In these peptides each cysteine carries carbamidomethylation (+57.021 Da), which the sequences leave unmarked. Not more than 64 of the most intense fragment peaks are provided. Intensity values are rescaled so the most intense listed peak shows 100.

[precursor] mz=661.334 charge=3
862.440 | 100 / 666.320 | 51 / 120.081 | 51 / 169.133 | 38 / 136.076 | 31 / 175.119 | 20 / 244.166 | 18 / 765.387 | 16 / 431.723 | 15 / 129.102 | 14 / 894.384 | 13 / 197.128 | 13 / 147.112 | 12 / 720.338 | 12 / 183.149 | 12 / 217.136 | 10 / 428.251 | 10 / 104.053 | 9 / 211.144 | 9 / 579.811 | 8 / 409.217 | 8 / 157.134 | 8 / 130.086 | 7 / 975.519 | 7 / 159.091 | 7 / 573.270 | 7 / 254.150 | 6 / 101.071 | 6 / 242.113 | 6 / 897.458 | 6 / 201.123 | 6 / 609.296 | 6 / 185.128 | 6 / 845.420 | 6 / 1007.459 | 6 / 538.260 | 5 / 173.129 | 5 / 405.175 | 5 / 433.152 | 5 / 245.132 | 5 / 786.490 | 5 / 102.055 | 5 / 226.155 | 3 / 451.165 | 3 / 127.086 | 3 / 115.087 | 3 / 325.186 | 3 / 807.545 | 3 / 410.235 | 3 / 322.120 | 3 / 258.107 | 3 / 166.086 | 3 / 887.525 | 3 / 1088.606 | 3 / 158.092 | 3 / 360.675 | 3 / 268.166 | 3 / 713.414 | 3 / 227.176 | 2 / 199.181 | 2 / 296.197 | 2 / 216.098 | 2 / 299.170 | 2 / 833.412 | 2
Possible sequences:
* (+43.01)-LAMQEFMILPVGAESFR 0.99
Modifications: carbamylation on the N-terminus; Chemical formula: C89H140N22O25S2; Backbone bonds with an ion: 9 of 16; From protein: Gamma-enolase (ENO2, P09104); Location: 163-179; Organism: Homo sapiens; Neutral mass: 1980.980 Da
Ion assignments:
| m/z | ion |
|---|---|
| 101.07 | immonium Q |
| 102.06 | immonium E |
| 104.05 | immonium M |
| 120.08 | immonium F |
| 129.10 | a1+ |
| 158.09 | y1-NH3+ |
| 169.13 | PV-CO internal |
| 175.12 | y1+ |
| 183.15 | LP-CO internal |
| 197.13 | PV internal |
| 199.18 | IL-CO internal |
| 211.14 | LP internal |
| 217.14 | MI-CO internal |
| 227.18 | IL internal |
| 245.13 | MI internal |
| 254.15 | PVG internal |
| 258.11 | QE internal |
| 325.19 | PVGA internal |
| 405.18 | QEF internal |
| 409.22 | y3+ |
| 431.72 | y8++ |
| 538.26 | y4+ |
| 609.30 | y5+ |
| 666.32 | y6+ |
| 765.39 | y7+ |
| 845.42 | y8-NH3+ |
| 862.44 | y8+ |
| 894.38 | b7+ |
| 975.52 | y9+ |
| 1007.46 | b8+ |
| 1088.61 | y10+ |

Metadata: The sample derives from Homo sapiens. Protease: trypsin. Spectra were acquired by HCD fragmentation.